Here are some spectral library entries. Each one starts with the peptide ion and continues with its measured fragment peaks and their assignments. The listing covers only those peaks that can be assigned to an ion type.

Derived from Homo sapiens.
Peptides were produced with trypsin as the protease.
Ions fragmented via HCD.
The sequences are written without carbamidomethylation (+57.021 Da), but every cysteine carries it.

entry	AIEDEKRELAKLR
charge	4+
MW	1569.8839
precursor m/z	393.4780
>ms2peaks
102.055 <171> [immonium E]
157.133 <999> [a2]
175.119 <209> [y1]
185.129 <161> [b2]
288.202 <73> [y2]
358.158 <77> [internal IED]
381.571 <160> [y9+++]
416.295 <76> [y3]
419.913 <68> [y10+++]
443.285 <70> [y7++]
462.927 <163> [y11+++]
463.260 <183> [y11+++ iso1]
487.334 <244> [y4]
500.622 <145> [y12+++]
507.333 <78> [y8++]
571.853 <219> [y9++]
629.366 <325> [y10++]
684.883 <82> [y11-H2O++]
693.888 <294> [y11++]
Probability: 0.99

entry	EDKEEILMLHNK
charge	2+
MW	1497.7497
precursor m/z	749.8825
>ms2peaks
110.071 <264> [immonium H]
129.102 <999> [y1-H2O]
147.113 <106> [y1]
240.134 <81> [internal KE-H2O]
243.145 <50> [y2-H2O]
244.129 <231> [y2-NH3]
251.150 <126> [internal LH]
252.109 <207> [internal HN]
258.145 <51> [internal KE]
261.155 <548> [y2]
355.161 <149> [b3-H2O]
356.217 <47> [internal EIL]
372.176 <56> [internal EEI]
373.170 <81> [b3]
380.205 <68> [y3-H2O]
381.188 <141> [y3-NH3]
398.214 <608> [y3]
484.203 <309> [b4-H2O]
485.260 <46> [internal EEIL]
487.257 <51> [internal EILM]
495.272 <81> [internal LMLH]
502.213 <243> [b4]
511.298 <268> [y4]
613.245 <155> [b5-H2O]
627.845 <59> [y10++]
631.255 <97> [b5]
642.339 <280> [y5]
685.354 <52> [y11++]
726.329 <125> [b6-H2O]
740.874 <102> [precursor-H2O++]
744.336 <64> [b6]
755.422 <356> [y6]
839.407 <60> [b7-H2O]
857.421 <48> [b7]
868.505 <234> [y7]
979.528 <63> [y8-H2O]
997.548 <302> [y8]
1083.539 <72> [b9-H2O]
1101.537 <47> [b9]
1126.589 <269> [y9]
Probability: 0.99